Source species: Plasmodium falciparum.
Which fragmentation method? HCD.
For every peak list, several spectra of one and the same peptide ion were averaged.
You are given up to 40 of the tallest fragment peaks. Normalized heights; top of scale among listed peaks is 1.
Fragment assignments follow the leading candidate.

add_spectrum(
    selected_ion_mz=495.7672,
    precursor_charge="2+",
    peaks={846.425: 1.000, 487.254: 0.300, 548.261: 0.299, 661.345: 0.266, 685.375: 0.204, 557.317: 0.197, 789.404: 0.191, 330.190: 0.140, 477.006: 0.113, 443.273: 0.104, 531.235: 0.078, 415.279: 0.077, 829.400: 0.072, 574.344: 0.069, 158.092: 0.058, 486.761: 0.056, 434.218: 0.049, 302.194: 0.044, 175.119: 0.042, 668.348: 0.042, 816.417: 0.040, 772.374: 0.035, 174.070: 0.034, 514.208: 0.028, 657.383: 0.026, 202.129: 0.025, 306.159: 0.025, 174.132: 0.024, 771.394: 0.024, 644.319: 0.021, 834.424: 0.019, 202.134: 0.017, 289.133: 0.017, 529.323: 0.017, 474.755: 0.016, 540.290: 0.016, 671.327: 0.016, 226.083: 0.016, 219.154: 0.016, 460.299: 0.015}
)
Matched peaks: {"y1": 175.119, "y2": 306.159, "y3": 434.218, "y4": 548.261, "y5": 661.345, "y6": 789.404, "b1": 202.129, "b2": 330.190, "b3": 443.273, "b4": 557.317, "b5": 685.375, "b6": 816.417, "y1-NH3": 158.092, "y2-NH3": 289.133, "y4-NH3": 531.235, "y5-NH3": 644.319, "y6-NH3": 772.374, "b4-NH3": 540.290, "b5-NH3": 668.348, "a2": 302.194, "a3": 415.279, "a4": 529.323, "a5": 657.383, "p-H2O²⁺": 486.761, "p-NH3²⁺": 487.254}
What it could be:
1) (+144.10)-GQINQMR: 0.99
PTMs: an iTRAQ 4-plex tag on the N-terminus
Intensity explained: 62%
Bond coverage: 6 of 6